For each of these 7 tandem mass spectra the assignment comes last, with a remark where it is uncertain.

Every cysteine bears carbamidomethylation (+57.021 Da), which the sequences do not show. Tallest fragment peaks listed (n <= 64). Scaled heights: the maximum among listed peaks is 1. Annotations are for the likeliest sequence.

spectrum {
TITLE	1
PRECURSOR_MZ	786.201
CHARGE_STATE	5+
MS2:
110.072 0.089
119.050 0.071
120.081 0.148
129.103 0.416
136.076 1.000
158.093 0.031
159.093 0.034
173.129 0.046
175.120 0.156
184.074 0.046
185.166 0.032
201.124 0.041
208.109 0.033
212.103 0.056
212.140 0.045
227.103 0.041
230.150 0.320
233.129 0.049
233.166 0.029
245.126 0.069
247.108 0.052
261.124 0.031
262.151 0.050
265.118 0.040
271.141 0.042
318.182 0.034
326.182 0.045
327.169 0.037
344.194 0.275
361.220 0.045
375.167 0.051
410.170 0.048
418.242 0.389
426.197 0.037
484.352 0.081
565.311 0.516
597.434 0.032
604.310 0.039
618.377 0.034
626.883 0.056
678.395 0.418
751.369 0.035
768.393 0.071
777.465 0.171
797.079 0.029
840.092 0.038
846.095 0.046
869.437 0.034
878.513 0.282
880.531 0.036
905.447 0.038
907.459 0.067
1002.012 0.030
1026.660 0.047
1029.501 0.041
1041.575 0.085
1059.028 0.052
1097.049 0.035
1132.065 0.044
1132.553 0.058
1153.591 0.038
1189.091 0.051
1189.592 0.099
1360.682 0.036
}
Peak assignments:
ion	m/z
y1	175.120
y2	262.151
y3	361.220
y4	418.242
y5	565.311
y6	678.395
y7	777.465
y8	878.513
y9	1041.575
b2	230.150
b3	344.194
b5	604.310
b9	1029.501
b24^3+	869.437
b25^2+	1360.682
b25^3+	907.459
y1-NH3	158.093
y2-NH3	245.126
y13-NH3^2+	751.369
b2-H2O	212.140
b3-H2O	326.182
b3-NH3	327.169
b19-H2O^2+	1059.028
int(TV-CO)	173.129
int(TV)	201.124
int(NP)	212.103
int(PY-CO)	233.129
int(YT-H2O)	247.108
int(PY)	261.124
int(YT)	265.118
int(LFG)	318.182
int(NPY)	375.167
int(PNVD)	426.197
Imm-H	110.072
Imm-F	120.081
Imm-Y	136.076
Shortlist:
#1 TKNPYPNVDAHSGVLLQHYGLTEANYYTVLFGVSR selected as M+3	70%
#2 TKNPYPNVDAHSGVLLQ(+0.98)HYGLTEANYYTVLFGVSR selected as M+2	10%
Observed mass: 3925.969 Da (M+3 peak)

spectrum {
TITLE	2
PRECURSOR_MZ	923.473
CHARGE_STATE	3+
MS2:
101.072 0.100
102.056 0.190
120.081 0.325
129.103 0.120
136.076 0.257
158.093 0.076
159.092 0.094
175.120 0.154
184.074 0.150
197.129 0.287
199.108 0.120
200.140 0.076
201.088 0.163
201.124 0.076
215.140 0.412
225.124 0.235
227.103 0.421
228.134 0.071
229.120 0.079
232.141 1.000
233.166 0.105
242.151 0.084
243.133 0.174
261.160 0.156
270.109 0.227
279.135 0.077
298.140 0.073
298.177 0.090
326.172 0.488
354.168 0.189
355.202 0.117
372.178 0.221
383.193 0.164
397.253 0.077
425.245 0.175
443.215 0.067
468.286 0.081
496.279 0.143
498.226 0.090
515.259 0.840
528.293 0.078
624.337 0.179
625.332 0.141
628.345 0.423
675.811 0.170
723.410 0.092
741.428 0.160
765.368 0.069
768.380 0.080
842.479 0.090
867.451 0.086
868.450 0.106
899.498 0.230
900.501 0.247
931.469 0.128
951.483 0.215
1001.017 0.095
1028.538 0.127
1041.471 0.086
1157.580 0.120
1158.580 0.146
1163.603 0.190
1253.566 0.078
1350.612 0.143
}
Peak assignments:
ion	m/z
y1	175.120
y2	232.141
y5	515.259
y6	628.345
y7	741.428
y8	842.479
y9	899.498
y10	1028.538
y11	1157.580
y18^2+	951.483
y19^2+	1001.017
y22^2+	1163.603
b2	243.133
b3	372.178
b4	443.215
b7	768.380
b8	867.451
y1-NH3	158.093
y5-NH3	498.226
y7-H2O	723.410
b2-H2O	225.124
b3-H2O	354.168
a1	102.056
a2	215.140
int(VP)	197.129
int(PE-CO)	199.108
int(QV-CO)	200.140
int(EA)	201.088
int(EV-CO)	201.124
int(PE)	227.103
int(QV)	228.134
int(EV)	229.120
int(LQ)	242.151
int(EAP)	298.140
int(PEV)	326.172
Imm-Q	101.072
y9 isotope	900.501
y11 isotope	1158.580
Shortlist:
#1 EIEAPEVVPGDILQVEEGTIIPADGR + a sodium ion in place of a proton (+21.982 Da) (site open)	90%
Observed mass: 2767.397 Da

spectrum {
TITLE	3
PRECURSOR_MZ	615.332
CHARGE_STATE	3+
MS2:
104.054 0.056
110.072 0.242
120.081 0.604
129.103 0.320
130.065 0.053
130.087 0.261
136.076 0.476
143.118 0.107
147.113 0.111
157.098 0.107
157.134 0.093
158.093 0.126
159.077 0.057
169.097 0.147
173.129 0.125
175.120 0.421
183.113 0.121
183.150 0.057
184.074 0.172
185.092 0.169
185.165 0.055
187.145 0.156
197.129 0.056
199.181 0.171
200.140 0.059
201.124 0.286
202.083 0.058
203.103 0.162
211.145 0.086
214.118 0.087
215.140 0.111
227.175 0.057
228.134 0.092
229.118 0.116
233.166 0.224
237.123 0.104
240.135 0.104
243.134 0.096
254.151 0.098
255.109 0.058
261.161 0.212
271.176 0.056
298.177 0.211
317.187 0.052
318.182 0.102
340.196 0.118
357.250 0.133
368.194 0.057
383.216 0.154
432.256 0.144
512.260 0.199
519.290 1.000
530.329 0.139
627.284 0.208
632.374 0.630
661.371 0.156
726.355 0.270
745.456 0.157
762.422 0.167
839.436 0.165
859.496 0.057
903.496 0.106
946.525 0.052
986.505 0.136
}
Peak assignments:
ion	m/z
y1	175.120
y4	432.256
y5	519.290
y6	632.374
y7	745.456
y8	859.496
y9	946.525
b2	203.103
y1-NH3	158.093
y2-NH3	271.176
b2-H2O	185.092
b3-H2O	298.177
int(FLG)	318.182
Imm-F	120.081
Imm-Y	136.076
Shortlist:
#1 TTIFLGYTSNLISSGLR selected as M+1	95%
#2 TTIFLGYTSN(+0.98)LISSGLR	5%
Modifications: none
Chemical formula: C83H135N21O26
Bond coverage: 8 of 16
Observed mass: 1842.974 Da (M+1 peak)
Residues the ladder does not order: I3-T8, S14-L16

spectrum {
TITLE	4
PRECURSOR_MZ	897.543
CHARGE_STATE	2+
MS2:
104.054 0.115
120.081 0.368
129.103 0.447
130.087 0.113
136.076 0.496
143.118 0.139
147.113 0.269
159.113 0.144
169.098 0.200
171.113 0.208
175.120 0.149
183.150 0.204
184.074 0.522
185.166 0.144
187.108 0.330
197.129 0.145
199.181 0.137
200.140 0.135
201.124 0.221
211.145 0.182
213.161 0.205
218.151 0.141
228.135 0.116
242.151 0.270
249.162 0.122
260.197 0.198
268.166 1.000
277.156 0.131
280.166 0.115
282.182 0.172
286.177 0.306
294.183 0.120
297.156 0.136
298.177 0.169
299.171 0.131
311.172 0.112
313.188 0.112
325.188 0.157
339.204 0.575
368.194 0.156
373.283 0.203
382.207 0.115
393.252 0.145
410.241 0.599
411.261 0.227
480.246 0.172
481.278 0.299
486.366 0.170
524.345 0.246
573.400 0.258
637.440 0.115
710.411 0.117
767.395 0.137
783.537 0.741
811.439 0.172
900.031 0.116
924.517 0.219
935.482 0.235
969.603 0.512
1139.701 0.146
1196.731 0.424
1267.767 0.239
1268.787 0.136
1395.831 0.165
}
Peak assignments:
ion	m/z
y1	147.113
y2	260.197
y3	373.283
y4	486.366
y5	573.400
y7	783.537
y9	969.603
y11	1139.701
y12	1196.731
y13	1267.767
y15	1395.831
b2	187.108
b3	286.177
y1-H2O	129.103
y1-NH3	130.087
b2-H2O	169.098
b3-H2O	268.166
a2	159.113
int(GGI)	228.135
int(LGA)	242.151
int(PLS-H2O)	280.166
int(PLS)	298.177
int(AGGI)	299.171
int(LGAA)	313.188
int(PLSL)	411.261
int(PLSLL)	524.345
Shortlist:
#1 VSVLGAAGGIGQ(+0.98)PLSLLLK	98%
Modifications: deamidation on Q12
Chemical formula: C82H144N20O24
Bond coverage: 13 of 18
Observed mass: 1793.071 Da
Residues the ladder does not order: V1-S2, G5-A6, G9-I10, G11-Q12, P13-L14

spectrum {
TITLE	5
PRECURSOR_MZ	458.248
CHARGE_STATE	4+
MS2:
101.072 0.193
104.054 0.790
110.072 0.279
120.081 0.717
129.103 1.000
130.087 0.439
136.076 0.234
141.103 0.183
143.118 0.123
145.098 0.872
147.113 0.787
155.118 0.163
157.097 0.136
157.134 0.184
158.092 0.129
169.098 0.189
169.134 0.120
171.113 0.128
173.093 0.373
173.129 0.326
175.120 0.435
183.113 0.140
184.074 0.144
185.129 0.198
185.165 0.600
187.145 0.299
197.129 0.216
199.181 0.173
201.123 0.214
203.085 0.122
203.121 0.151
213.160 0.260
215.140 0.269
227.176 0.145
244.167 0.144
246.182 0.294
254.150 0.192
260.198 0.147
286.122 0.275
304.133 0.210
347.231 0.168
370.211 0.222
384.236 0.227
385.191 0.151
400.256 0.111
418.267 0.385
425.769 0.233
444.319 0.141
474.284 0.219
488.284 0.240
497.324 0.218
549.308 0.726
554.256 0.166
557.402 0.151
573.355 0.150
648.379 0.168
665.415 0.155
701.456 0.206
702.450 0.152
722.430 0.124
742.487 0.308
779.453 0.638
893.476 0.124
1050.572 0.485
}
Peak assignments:
ion	m/z
y1	147.113
y2	246.182
y3	347.231
y4	418.267
y5	549.308
y6	648.379
b3	384.236
b4	497.324
b6	665.415
b7	722.430
b8	779.453
b11	1050.572
y1-H2O	129.103
y1-NH3	130.087
y4-H2O	400.256
y4-NH3^2+	201.123
int(MAT-H2O)	286.122
int(MAT)	304.133
Imm-M	104.054
Shortlist:
#1 LNRLPAGGVGDMVMATVK selected as M+1	99%
Modifications: none
Chemical formula: C78H137N23O23S2
Bond coverage: 12 of 17
Observed mass: 1828.963 Da (M+1 peak)
Residues the ladder does not order: L1-R3, P5-A6, V9-D11

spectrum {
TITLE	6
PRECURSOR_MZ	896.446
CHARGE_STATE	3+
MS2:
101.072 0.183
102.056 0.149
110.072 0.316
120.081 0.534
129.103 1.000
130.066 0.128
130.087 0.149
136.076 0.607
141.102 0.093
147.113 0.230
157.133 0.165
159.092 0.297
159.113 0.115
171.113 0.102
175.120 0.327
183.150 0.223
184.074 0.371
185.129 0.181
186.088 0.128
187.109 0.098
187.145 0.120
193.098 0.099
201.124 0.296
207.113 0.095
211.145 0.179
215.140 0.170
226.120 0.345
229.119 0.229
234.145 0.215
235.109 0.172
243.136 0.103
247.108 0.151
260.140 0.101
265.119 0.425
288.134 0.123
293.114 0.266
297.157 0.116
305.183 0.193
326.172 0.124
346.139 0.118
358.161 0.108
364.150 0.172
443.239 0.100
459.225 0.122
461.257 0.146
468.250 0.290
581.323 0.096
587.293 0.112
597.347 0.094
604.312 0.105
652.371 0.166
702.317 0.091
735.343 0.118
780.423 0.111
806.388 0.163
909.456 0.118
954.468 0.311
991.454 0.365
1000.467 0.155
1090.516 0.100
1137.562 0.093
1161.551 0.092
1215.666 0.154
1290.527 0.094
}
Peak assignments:
ion	m/z
y1	147.113
y2	234.145
y3	305.183
y4	468.250
y5	581.323
y6	652.371
y7	780.423
y8	909.456
y10	1137.562
b2	186.088
b4	461.257
b5	604.312
b10	1161.551
b16^2+	954.468
y1-H2O	129.103
y1-NH3	130.087
b3-NH3	297.157
b4-H2O	443.239
b5-NH3	587.293
int(LED)	358.161
Imm-Q	101.072
Imm-E	102.056
Imm-F	120.081
Imm-Y	136.076
Shortlist:
#1 ANKFE(+14.02)GDKEQFLEDLEQALYASK	80%
Observed mass: 2686.316 Da

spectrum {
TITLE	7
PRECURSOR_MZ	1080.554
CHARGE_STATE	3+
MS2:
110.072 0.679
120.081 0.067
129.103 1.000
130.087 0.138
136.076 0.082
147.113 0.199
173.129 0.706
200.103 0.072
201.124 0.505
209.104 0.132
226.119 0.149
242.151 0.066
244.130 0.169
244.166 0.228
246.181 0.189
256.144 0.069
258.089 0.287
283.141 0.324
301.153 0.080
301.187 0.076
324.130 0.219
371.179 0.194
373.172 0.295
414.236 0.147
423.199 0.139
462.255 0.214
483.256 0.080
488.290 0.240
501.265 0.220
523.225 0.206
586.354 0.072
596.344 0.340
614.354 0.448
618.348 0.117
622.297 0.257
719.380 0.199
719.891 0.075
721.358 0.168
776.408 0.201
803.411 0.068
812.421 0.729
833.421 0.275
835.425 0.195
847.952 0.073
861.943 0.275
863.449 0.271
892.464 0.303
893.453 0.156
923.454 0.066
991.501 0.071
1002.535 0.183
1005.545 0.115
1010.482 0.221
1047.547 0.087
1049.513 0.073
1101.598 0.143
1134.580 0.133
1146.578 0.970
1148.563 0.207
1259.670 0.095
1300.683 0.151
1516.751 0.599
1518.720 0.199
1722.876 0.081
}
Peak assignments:
ion	m/z
y1	147.113
y2	246.181
y4	462.255
y6	618.348
y7	719.380
y8	776.408
y9	863.449
y10	1049.513
y11	1146.578
y12	1259.670
y14	1516.751
b2	201.124
b4	373.172
b5	501.265
b6	614.354
b10	1002.535
b11	1101.598
b16^2+	812.421
b17	1722.876
b17^2+	861.943
y1-H2O	129.103
y1-NH3	130.087
b5-H2O	483.256
b6-H2O	596.344
b16-H2O^2+	803.411
a2	173.129
a6	586.354
int(AQ)	200.103
int(HA)	209.104
int(DK)	244.130
int(PC)	258.089
int(GDK)	301.153
int(HAD)	324.130
int(LGDK)	414.236
int(HADV)	423.199
Imm-H	110.072
Shortlist:
#1 SLGDKISSTIVAQHADVPCIPWSGTGVSEVK selected as M+1	99%
Modifications: only the fixed ones
Chemical formula: C141H228N38O47S
Bond coverage: 18 of 30
Observed mass: 3238.640 Da (M+1 peak)
Residues the ladder does not order: S1-L2, G3-D4, S7-I10, A12-D16, P18-C19, G26-V27, S28-E29

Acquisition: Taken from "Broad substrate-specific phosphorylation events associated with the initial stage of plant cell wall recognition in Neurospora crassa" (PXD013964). In terms of species, the sample is from Neurospora crassa. Sample conditions: strain: FGSC 2489; genotype: wild type; medium: Vogel's salts, pre-grown on 2% sucrose; treatment: cellobiose; dose: 0.5%; time: 2 minute. Digested with trypsin. The peptides were measured on Q Exactive.